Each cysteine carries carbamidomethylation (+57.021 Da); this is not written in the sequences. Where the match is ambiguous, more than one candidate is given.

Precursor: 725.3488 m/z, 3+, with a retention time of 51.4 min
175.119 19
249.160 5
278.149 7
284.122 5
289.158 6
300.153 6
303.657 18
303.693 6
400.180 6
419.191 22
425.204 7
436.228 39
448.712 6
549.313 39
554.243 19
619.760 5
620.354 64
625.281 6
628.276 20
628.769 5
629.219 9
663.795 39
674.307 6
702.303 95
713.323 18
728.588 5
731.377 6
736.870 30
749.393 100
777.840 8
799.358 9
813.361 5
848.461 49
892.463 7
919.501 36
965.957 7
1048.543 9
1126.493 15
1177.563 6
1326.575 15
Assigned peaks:
175.119 → y1
289.158 → y2
436.228 → y3
549.313 → y4
620.354 → y5
749.393 → y6
848.461 → y7
919.501 → y8
1048.543 → y9
1177.563 → y10
736.870 → y13++
419.191 → b3
702.303 → b6
799.358 → b7
400.180 → b7++
448.712 → b8++
1126.493 → b10
628.276 → b11++
1326.575 → b12
663.795 → b12++
713.323 → b13++
777.840 → b14++
813.361 → b15++
731.377 → y6-H2O
619.760 → b11-NH3++
674.307 → a6
284.122 → internal PGE
300.153 → internal EAV
425.204 → internal EPPT
554.243 → internal PPTEE
625.281 → internal PPTEEA
Candidates, best first:
- MMRPGEPPTEEAVEALFNR, probability 99%
PTMs: none | Calculated monoisotopic mass: 2173.0296 Da | Precursor error: -2.3 ppm | Bonds covered: 14 of 18 | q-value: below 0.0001 | Order not shown by the fragments: M1-R3, P4-E6

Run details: Derived from Burkholderia sp. H5.7(2011). Recorded for this sample: strain: SRS-46; genome: SAMN08567954; material: cells; treatment: uranyl nitrate; dose: 1000 µM uranium; time: 1 day; medium: 4 M medium with 0.04% yeast extract. Digested with trypsin. MS/MS acquired on Q Exactive.